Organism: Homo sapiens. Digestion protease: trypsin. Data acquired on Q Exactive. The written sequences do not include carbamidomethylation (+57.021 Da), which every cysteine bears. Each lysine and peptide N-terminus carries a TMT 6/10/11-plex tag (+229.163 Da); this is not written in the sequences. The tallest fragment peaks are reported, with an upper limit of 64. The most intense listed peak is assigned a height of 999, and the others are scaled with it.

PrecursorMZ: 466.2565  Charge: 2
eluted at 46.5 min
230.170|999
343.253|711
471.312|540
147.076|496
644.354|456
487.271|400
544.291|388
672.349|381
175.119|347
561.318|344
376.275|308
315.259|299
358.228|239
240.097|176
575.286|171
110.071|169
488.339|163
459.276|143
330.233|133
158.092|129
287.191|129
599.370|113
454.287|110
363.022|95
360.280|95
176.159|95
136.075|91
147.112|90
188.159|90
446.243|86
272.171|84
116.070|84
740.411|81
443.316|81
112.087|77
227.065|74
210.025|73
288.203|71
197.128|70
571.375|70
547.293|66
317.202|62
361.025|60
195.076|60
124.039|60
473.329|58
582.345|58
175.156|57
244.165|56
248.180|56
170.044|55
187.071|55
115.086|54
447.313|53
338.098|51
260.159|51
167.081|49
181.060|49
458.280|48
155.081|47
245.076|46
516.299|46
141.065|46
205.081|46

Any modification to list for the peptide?
No, none to report.

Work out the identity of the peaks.
- 147.076: y1 +Q
- 260.159: y2 +L
- 287.191: b1 +G
- 358.228: b2 +A
- 487.271: b3 +E
- 544.291: b4 +G
- 672.349: b5 +Q
- 330.233: a2
- 459.276: a3
- 516.299: a4
- 644.354: a5
- 230.170: intact tag

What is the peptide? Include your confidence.
GAEGQLQ
Estimated confidence: probable

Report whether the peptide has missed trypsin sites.
Missed cleavages: none.

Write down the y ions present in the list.
y1 and y2.